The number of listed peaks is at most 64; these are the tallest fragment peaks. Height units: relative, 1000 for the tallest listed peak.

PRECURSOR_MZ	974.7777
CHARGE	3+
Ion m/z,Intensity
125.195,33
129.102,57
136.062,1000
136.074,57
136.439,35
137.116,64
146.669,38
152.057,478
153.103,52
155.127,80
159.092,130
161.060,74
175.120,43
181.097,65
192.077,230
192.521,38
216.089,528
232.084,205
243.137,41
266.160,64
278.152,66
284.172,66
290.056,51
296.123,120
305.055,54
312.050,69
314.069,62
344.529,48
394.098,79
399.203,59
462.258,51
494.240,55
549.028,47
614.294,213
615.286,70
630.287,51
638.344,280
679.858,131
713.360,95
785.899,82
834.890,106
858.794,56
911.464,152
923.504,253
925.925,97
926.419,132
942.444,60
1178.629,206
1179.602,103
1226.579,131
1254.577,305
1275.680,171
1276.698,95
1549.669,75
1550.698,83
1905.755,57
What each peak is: nothing assigned
Match: none found

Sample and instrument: Taxonomy: Homo sapiens. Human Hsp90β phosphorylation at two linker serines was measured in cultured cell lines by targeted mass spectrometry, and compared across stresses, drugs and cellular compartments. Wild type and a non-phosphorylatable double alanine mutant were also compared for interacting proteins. The data come from Orbitrap Fusion.